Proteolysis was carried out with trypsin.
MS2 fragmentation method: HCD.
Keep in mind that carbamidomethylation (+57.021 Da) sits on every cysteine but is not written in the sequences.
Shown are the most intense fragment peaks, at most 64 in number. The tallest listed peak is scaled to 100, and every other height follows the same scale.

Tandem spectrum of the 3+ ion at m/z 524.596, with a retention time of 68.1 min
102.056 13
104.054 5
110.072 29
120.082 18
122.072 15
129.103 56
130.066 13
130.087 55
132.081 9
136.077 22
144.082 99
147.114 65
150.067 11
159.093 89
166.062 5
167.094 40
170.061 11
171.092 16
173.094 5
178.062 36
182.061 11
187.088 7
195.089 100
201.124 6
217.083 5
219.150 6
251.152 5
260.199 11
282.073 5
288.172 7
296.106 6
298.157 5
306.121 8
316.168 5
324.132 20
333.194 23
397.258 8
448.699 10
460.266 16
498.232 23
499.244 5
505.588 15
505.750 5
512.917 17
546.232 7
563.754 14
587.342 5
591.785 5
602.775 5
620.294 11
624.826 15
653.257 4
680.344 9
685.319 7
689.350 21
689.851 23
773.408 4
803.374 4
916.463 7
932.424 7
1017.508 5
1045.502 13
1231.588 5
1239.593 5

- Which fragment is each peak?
  147.114 = y1+ +K, 333.194 = y2+ +W, 460.266 = y7++, 624.826 = y10++ +AEE, 689.350 = y11++ +E, 505.588 = y12+++ +H, 195.089 = b2+ +GH, 324.132 = b3+ +E, 653.257 = b6+ +AEE, 448.699 = b8++ +SR, 498.232 = b9++ +V, 563.754 = b10++ +M, 1239.593 = b11+ +L, 620.294 = b11++, 129.103 = y1-H2O+, 130.087 = y1-NH3+, 316.168 = y2-NH3+, 680.344 = y11-H2O++, 306.121 = b3-H2O+, 167.094 = a2+, 217.083 = int(ES), 102.056 = E immonium, 104.054 = M immonium, 110.072 = H immonium, 159.093 = W immonium, 689.851 = y11++ isotope

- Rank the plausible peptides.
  {"GHEAEESRVMLWK": 0.99}